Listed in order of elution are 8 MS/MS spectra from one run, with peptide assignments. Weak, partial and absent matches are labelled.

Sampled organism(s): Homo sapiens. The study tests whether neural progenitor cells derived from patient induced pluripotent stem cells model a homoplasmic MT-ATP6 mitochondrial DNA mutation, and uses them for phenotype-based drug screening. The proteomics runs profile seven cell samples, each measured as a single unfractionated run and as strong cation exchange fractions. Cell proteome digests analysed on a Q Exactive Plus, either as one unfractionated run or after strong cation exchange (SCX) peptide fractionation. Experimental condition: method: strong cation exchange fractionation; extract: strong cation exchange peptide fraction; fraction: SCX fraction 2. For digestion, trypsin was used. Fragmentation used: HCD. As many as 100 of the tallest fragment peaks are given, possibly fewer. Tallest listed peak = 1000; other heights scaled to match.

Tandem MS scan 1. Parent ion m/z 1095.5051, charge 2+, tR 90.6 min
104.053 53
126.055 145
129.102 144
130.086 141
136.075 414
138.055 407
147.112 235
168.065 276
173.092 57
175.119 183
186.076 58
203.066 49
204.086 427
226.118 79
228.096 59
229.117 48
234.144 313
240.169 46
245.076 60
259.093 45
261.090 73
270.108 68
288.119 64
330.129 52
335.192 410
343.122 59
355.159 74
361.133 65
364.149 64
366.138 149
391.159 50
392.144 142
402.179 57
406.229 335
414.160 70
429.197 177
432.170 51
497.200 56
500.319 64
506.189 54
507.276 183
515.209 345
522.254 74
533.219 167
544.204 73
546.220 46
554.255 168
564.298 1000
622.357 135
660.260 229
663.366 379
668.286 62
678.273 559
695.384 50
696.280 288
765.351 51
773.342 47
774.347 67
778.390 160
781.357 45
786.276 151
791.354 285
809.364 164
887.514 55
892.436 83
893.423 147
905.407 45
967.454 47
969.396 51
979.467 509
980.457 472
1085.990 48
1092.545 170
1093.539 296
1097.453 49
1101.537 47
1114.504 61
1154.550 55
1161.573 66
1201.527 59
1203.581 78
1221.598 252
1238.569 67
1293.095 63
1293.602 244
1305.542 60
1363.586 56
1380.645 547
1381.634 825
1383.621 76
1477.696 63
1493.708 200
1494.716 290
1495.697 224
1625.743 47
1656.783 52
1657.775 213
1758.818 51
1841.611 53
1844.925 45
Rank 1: ATDSGTYIC(cam)QLSN(deam)DVGTATSK, probability 45%; ATDSGTYIC(cam)QLSNDVGTATSK picked at isotope +1, probability 40%; something unlisted, probability 15%
Species: Homo sapiens
Assigned peaks (best match): 129.10 -> y1-H2O | 130.09 -> y1-NH3 | 136.08 -> Imm-Y | 147.11 -> y1 | 173.09 -> b2 | 203.07 -> internal-DS | 234.14 -> y2 | 270.11 -> b3-H2O | 288.12 -> b3 | 330.13 -> internal-N(deam)DV | 335.19 -> y3 | 361.13 -> internal-TDSG | 402.18 -> internal-IC(cam)Q | 406.23 -> y4 | 414.16 -> b5-H2O | 432.17 -> b5 | 507.28 -> y5 | 515.21 -> b6-H2O | 533.22 -> b6 | 564.30 -> y6 | 663.37 -> y7 | 668.29 -> a7 | 678.27 -> b7-H2O | 696.28 -> b7 | 778.39 -> y8 | 791.35 -> b8-H2O | 809.36 -> b8 | 893.42 -> y9 | 969.40 -> b9 | 980.46 -> y10 | 1093.54 -> y11 | 1097.45 -> b10 | 1203.58 -> y12-H2O | 1221.60 -> y12 | 1381.63 -> y13 | 1494.72 -> y14 | 1657.78 -> y15 | 1758.82 -> y16

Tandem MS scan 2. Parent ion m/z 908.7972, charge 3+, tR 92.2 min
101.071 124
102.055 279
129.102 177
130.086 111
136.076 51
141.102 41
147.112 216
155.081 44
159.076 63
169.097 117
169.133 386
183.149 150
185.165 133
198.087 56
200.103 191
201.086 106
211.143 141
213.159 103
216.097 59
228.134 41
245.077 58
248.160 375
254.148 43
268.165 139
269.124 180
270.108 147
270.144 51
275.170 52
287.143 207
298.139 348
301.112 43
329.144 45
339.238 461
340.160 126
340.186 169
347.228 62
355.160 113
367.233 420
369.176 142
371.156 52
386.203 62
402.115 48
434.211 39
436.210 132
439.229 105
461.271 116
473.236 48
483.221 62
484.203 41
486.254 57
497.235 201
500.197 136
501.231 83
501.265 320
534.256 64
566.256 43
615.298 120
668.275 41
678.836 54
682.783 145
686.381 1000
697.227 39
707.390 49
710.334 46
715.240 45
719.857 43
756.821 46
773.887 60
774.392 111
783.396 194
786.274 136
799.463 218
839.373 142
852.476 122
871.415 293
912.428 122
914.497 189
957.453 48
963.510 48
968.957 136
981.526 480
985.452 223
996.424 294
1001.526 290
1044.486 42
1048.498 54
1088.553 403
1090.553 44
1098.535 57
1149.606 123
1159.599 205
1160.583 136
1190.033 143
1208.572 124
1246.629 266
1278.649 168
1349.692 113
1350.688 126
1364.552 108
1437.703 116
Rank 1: LGPVPSSTIEPAEAQSASSDLPQNVTK picked at isotope +1, probability 90%
Species: Homo sapiens
Assigned peaks: 101.07 -> Imm-Q | 102.06 -> Imm-E | 129.10 -> y1-H2O | 130.09 -> y1-NH3 | 147.11 -> y1 | 248.16 -> y2 | 254.15 -> internal-GPV | 268.17 -> b3 | 298.14 -> internal-EPA | 329.14 -> internal-EAQ | 339.24 -> a4 | 340.16 -> internal-PQN | 340.19 -> internal-IEP | 347.23 -> y3 | 367.23 -> b4 | 369.18 -> internal-PAEA | 439.23 -> internal-PQNV | 461.27 -> y4 | 486.25 -> internal-PSSTI | 497.24 -> internal-PAEAQ | 501.27 -> y9++ | 615.30 -> y12-NH3++ | 678.84 -> y13-H2O++ | 686.38 -> y6 | 799.46 -> y7 | 852.48 -> b9 | 914.50 -> y8 | 963.51 -> b10-H2O | 981.53 -> b10 | 1001.53 -> y9 | 1088.55 -> y10 | 1149.61 -> b12 | 1159.60 -> y11 | 1246.63 -> y12 | 1278.65 -> b13 | 1349.69 -> b14 | 1350.69 -> b14 13C

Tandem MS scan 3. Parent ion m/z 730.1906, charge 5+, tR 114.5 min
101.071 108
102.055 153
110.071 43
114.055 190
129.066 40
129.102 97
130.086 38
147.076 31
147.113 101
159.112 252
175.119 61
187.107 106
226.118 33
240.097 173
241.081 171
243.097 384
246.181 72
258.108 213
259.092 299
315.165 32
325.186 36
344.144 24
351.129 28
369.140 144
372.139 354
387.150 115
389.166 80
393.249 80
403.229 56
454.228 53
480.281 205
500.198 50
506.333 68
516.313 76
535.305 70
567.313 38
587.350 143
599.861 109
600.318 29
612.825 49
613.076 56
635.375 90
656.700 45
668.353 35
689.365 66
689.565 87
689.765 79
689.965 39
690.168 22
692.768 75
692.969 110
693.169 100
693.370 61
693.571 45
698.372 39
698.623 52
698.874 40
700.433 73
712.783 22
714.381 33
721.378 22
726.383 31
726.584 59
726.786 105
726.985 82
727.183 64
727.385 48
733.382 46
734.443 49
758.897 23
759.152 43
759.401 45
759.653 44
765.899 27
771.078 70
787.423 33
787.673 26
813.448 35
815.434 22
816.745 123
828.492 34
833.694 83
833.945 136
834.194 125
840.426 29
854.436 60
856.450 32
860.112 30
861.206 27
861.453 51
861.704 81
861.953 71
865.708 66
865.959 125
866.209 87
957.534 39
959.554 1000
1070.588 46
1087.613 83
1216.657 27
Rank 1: SVQGQLKDTQLHLDDALRGQEDLKEQLAIVER picked at isotope +1, probability 90%
Species: Homo sapiens
Assigned peaks: 101.07 -> Imm-Q | 102.06 -> Imm-E | 110.07 -> Imm-H | 159.11 -> a2 | 175.12 -> y1 | 187.11 -> b2 | 315.17 -> b3 | 403.23 -> y3 | 516.31 -> y4 | 587.35 -> y5 | 599.86 -> y10++ | 656.70 -> y17+++ | 668.35 -> b12++ | 692.77 -> y30^5 | 692.97 -> y30^5 13C | 693.17 -> y30^5 13C2 | 693.37 -> y30^5 13C3 | 700.43 -> y6 | 726.38 -> p-H2O^5 | 726.58 -> p-NH3^5 | 726.79 -> p-NH3^5 13C | 726.99 -> p-NH3^5 13C2 | 727.18 -> p-NH3^5 13C3 | 733.38 -> y19+++ | 771.08 -> y20+++ | 816.75 -> b22+++ | 828.49 -> y7 | 854.44 -> b23+++ | 856.45 -> b8 | 957.53 -> y8

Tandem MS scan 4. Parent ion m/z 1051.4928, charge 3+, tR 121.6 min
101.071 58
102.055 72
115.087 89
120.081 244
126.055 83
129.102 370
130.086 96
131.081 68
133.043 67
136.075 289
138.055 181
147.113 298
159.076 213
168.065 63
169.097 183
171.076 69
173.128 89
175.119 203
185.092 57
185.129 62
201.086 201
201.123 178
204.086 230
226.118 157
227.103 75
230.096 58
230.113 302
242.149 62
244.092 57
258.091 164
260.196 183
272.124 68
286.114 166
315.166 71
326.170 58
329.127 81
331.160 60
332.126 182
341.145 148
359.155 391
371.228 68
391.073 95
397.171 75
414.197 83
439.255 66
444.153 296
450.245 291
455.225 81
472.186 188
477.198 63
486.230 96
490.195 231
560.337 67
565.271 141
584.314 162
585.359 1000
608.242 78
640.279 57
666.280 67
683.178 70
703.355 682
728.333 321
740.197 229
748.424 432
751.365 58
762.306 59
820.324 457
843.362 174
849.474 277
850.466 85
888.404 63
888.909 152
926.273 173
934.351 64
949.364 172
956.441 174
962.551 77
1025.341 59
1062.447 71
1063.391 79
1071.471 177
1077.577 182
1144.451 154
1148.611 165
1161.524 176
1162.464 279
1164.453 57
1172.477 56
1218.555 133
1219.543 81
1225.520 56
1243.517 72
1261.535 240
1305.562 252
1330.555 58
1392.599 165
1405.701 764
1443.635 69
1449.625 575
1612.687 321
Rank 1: ASGSGLC(cam)EGDEVVSINGNPC(cam)ADLTYPEVIK picked at isotope +1, probability 85%; something unlisted, probability 15%
Species: Homo sapiens
Assigned peaks: 102.06 -> Imm-E | 129.10 -> y1-H2O | 130.09 -> y1-NH3 | 131.08 -> a2 | 133.04 -> Imm-C(cam) | 136.08 -> Imm-Y | 147.11 -> y1 | 159.08 -> b2 | 260.20 -> y2 | 286.11 -> internal-NGN | 315.17 -> internal-SIN | 326.17 -> internal-PEV | 329.13 -> internal-PC(cam)A | 439.26 -> internal-PEVI | 444.15 -> internal-PC(cam)AD | 455.23 -> b6-H2O | 585.36 -> y5 | 703.36 -> y12++ | 748.42 -> y6 | 751.37 -> y13-H2O++ | 762.31 -> b8 | 849.47 -> y7 | 934.35 -> b10 | 962.55 -> y8 | 1063.39 -> b11 | 1077.58 -> y9 | 1144.45 -> b12-H2O | 1148.61 -> y10 | 1162.46 -> b12 | 1243.52 -> b13-H2O | 1261.54 -> b13 | 1330.56 -> b14-H2O | 1405.70 -> y12 | 1443.64 -> b15-H2O

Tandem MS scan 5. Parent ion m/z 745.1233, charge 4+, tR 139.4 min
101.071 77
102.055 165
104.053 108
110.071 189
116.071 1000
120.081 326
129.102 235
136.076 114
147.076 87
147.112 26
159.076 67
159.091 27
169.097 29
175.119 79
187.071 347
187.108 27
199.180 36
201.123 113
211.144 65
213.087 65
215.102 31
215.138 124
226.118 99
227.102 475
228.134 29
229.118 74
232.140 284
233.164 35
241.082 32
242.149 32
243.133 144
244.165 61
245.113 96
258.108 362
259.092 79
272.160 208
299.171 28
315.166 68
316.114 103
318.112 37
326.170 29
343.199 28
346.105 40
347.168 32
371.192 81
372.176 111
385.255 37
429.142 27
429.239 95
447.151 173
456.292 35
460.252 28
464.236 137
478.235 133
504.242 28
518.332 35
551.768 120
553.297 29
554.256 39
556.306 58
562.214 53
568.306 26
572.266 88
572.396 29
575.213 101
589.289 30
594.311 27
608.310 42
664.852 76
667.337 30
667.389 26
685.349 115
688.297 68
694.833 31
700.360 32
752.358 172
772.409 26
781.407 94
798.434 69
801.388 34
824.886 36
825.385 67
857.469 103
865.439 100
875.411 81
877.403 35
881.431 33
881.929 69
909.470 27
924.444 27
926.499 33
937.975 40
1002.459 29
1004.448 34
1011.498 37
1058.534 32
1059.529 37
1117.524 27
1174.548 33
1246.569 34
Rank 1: VDDKVNFHFILFNNVDGHLYELDGR picked at isotope +1, probability 90%
Species: Homo sapiens
Assigned peaks: 102.06 -> Imm-E | 110.07 -> Imm-H | 120.08 -> Imm-F | 136.08 -> Imm-Y | 175.12 -> y1 | 187.11 -> a2 | 215.10 -> b2 | 232.14 -> y2 | 343.20 -> internal-DKV | 347.17 -> y3 | 460.25 -> y4 | 478.24 -> b8++ | 551.77 -> b9++ | 572.27 -> y5-NH3 | 589.29 -> y5 | 608.31 -> b10++ | 664.85 -> b11++ | 752.36 -> y6 | 824.89 -> y14++ | 825.39 -> y14++ 13C | 865.44 -> y7 | 881.43 -> y15++ | 881.93 -> y15++ 13C | 937.98 -> y16++ | 1011.50 -> y17++ | 1059.53 -> y9 | 1174.55 -> y10

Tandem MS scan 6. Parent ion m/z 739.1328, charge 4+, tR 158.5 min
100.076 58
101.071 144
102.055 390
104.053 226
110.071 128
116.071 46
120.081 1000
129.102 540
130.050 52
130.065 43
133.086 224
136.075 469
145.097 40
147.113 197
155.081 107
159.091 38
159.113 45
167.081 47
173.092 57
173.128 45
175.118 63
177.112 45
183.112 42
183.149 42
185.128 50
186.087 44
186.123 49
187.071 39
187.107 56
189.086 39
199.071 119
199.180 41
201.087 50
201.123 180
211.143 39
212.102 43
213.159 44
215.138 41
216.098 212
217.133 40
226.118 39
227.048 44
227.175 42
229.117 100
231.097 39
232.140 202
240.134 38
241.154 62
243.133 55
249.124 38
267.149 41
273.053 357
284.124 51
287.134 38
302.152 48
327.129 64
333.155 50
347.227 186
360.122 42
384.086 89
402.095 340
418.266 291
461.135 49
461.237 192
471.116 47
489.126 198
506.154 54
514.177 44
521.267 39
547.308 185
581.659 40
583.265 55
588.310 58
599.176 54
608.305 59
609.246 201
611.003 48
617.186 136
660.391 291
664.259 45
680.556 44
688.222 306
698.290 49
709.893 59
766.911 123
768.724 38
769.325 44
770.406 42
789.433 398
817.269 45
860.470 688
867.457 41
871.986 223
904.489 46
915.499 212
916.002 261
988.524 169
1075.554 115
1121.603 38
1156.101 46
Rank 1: ATENDIANFFSPLNPIRVHIDIGADGR picked at isotope +1, probability 85%; something unlisted, probability 15%
Species: Homo sapiens
Assigned peaks: 102.06 -> Imm-E | 110.07 -> Imm-H | 120.08 -> Imm-F | 145.10 -> a2 | 155.08 -> b2-H2O | 173.09 -> b2 | 175.12 -> y1 | 232.14 -> y2 | 284.12 -> b3-H2O | 333.16 -> internal-ANF | 514.18 -> b5-NH3 | 581.66 -> y16+++ | 588.31 -> y6 | 698.29 -> b7-NH3 | 709.89 -> y13++ | 766.91 -> y14++ | 770.41 -> y21+++ | 871.99 -> y16++ | 915.50 -> y17++ | 916.00 -> y17++ 13C

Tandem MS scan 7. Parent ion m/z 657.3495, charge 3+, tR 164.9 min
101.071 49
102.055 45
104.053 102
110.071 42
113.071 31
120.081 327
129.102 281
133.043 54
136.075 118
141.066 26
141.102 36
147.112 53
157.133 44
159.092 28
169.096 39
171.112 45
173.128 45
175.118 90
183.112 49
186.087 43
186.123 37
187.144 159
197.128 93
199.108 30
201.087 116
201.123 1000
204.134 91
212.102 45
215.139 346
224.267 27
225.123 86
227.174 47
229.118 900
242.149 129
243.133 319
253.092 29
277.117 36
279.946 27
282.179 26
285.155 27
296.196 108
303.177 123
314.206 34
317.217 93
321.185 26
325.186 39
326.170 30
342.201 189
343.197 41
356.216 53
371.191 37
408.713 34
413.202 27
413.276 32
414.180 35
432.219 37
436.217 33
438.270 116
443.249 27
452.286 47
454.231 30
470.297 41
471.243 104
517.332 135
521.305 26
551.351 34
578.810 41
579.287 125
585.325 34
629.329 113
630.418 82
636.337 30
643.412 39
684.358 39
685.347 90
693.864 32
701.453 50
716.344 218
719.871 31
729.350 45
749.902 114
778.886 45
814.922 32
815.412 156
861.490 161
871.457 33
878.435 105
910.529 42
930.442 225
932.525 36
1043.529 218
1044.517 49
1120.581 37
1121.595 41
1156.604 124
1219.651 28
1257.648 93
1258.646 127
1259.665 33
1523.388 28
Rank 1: DLLELQTLIDVHFEQR picked at isotope +1, probability 80%; DLLELQ(deam)TLIDVHFEQR, probability 10%
Species: Homo sapiens
Assigned peaks (best match): 101.07 -> Imm-Q | 102.06 -> Imm-E | 110.07 -> Imm-H | 120.08 -> Imm-F | 175.12 -> y1 | 187.14 -> internal-TL-CO | 197.13 -> internal-TL-H2O | 201.12 -> a2 | 215.14 -> internal-TL | 225.12 -> internal-LE-H2O | 227.17 -> internal-LL | 229.12 -> b2 | 242.15 -> internal-LQ | 243.13 -> internal-LE | 277.12 -> internal-FE | 303.18 -> y2 | 314.21 -> a3 | 325.19 -> internal-LQT-H2O | 342.20 -> b3 | 343.20 -> internal-LQT | 356.22 -> internal-LLE | 371.19 -> internal-ELQ | 432.22 -> y3 | 443.25 -> a4 | 471.24 -> b4 | 578.81 -> y9++ | 579.29 -> y4 | 629.33 -> y10++ | 684.36 -> y11-H2O++ | 716.34 -> y5 | 749.90 -> y12++ | 815.41 -> y6 | 930.44 -> y7 | 1043.53 -> y8 | 1156.60 -> y9 | 1257.65 -> y10 | 1258.65 -> y10 13C

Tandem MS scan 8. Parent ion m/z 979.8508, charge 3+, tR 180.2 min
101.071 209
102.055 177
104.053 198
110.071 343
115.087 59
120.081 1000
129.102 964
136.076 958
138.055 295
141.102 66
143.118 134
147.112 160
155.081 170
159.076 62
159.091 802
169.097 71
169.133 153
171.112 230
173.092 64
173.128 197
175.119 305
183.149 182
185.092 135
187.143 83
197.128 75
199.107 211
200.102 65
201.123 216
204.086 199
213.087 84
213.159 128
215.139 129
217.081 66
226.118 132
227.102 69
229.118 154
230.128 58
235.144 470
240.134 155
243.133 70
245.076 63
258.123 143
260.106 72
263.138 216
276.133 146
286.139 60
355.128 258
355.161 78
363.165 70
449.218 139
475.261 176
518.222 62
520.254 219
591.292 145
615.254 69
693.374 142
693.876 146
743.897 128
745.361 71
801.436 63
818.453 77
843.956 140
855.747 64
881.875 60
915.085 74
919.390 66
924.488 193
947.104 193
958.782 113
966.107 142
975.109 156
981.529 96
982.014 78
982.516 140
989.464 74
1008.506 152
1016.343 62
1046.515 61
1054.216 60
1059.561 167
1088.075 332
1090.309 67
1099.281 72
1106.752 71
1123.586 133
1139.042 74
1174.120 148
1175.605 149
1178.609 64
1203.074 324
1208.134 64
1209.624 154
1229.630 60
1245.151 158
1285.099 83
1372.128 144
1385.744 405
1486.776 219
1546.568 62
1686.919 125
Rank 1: YVWAATAGGVFQSITPIEIDMIVGKDR, probability 90%
Mass error: +6.8 ppm
Species: Homo sapiens
Assigned peaks: 101.07 -> Imm-Q | 102.06 -> Imm-E | 104.05 -> Imm-M | 120.08 -> Imm-F | 136.08 -> Imm-Y | 155.08 -> internal-AT-H2O | 159.09 -> Imm-W | 171.11 -> internal-TP-CO | 173.09 -> internal-AT | 173.13 -> internal-SI-CO | 175.12 -> y1 | 187.14 -> internal-IT-CO | 197.13 -> internal-IT-H2O | 199.11 -> internal-TP | 201.12 -> internal-SI | 213.16 -> internal-IV | 215.14 -> internal-IT | 229.12 -> internal-ID | 230.13 -> internal-WA-CO | 235.14 -> a2 | 243.13 -> internal-IE | 258.12 -> internal-WA | 263.14 -> b2 | 276.13 -> internal-FQ | 363.17 -> internal-FQS | 449.22 -> b3 | 475.26 -> y4 | 520.25 -> b4 | 591.29 -> b5 | 693.37 -> y12++ | 693.88 -> y12++ 13C | 743.90 -> y13++ | 745.36 -> b7-H2O | 818.45 -> y7 | 843.96 -> y15++ | 981.53 -> y17++ | 1059.56 -> y19++ | 1088.08 -> y20++ | 1123.59 -> y21++ | 1174.12 -> y22++ | 1175.61 -> y10 | 1209.62 -> y23++ | 1245.15 -> y24++ | 1385.74 -> y12 | 1486.78 -> y13 | 1686.92 -> y15